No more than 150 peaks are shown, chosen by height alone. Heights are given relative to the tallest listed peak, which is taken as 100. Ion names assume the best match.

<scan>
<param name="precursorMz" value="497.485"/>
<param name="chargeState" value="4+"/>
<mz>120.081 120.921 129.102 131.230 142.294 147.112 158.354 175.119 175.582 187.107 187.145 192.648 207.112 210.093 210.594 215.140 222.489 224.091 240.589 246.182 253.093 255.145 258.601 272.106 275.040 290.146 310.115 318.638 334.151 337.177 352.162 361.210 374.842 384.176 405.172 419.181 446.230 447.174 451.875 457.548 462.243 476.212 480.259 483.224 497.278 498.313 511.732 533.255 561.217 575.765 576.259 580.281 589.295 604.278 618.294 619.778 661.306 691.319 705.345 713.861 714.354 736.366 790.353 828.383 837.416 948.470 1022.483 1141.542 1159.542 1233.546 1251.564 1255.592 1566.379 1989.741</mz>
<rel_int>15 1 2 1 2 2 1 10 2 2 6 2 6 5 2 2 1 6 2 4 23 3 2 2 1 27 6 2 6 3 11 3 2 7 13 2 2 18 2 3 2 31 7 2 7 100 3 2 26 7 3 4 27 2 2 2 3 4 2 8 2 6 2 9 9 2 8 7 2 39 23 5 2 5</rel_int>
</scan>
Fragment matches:
* 175.119 = y1
* 290.146 = y2
* 405.172 = y3
* 476.212 = y4
* 589.295 = y5
* 736.366 = y6
* 837.416 = y7
* 1022.483 = y9
* 1159.542 = y10
* 580.281 = y10 2+
* 713.861 = y13 2+
* 310.115 = b3
* 447.174 = b4
* 224.091 = b4 2+
* 561.217 = b5
* 828.383 = b8
* 483.224 = b9 2+
* 511.732 = b10 2+
* 575.765 = b11 2+
* 384.176 = b11 3+
* 1251.564 = b12
* 1141.542 = y10-H2O
* 705.345 = y13-NH3 2+
* 272.106 = b5-H2O 2+
* 1233.546 = b12-H2O
* 691.319 = b13-NH3 2+
* 419.181 = a4
* 253.093 = int. DH
* 462.243 = int. PAVHG
* 120.081 = imm(F)
Best hit: HGDHNPAVHGQTFLAN[+0.9840]DR 99%
PTMs: deamidation on N16 | Bonds covered: 13 of 17 | Observed mass: 1985.911 Da

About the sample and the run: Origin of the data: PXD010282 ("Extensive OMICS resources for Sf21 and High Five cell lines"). The study's record names Spodoptera frugiperda and Trichoplusia ni. Sample details: strain: High Five; material: cells; extract: tryptic peptides, high pH reversed-phase prefractionated; method: MaxQuant Andromeda peak list, HCD FTMS. Proteins were subjected to digestion with trypsin. Note that fragments of known charge are reported as if singly charged.